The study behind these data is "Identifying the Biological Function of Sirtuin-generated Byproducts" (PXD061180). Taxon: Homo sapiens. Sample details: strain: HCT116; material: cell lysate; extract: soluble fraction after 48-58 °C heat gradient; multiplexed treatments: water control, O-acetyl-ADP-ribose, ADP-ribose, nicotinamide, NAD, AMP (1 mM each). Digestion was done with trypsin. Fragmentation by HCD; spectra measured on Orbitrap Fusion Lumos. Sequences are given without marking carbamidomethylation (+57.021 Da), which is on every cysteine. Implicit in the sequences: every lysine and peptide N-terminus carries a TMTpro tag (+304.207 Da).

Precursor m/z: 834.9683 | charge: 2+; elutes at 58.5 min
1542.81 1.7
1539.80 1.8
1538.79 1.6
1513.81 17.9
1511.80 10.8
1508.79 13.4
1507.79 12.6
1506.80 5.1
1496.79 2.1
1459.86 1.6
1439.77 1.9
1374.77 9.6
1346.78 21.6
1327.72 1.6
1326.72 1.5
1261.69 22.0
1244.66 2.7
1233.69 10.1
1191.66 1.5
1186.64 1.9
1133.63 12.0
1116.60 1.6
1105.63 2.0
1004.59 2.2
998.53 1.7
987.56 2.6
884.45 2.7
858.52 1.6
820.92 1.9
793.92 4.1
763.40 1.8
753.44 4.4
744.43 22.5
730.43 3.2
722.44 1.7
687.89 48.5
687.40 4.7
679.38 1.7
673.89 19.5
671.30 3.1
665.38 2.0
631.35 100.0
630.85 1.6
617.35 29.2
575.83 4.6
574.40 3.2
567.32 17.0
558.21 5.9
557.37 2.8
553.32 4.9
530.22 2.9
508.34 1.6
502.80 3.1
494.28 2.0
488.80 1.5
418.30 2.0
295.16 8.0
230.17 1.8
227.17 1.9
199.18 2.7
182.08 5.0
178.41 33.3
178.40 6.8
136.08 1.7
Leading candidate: IRPGFEEQILY
Match confidence: near certain, 99%
Error: +0.8 ppm
Share of listed intensity explained: 58%
Bonds covered: 7 of 10
Taxon: Homo sapiens
Order not fixed by the main ion series: P3-E6
Identified fragments: 182.08 y1; 295.16 y2; 418.30 b1; 574.40 b2; 1004.59 b6; 502.80 b6^2; 1133.63 b7; 567.32 b7^2; 1261.69 b8; 631.35 b8^2; 1374.77 b9; 687.89 b9^2; 744.43 b10^2; 557.37 b2-NH3; 858.52 b5-NH3; 987.56 b6-NH3; 494.28 b6-NH3^2; 1116.60 b7-NH3; 1244.66 b8-NH3; 679.38 b9-NH3^2; 1105.63 a7; 1233.69 a8; 1346.78 a9; 199.18 internal-IL-CO; 227.17 internal-IL; 136.08 immonium Y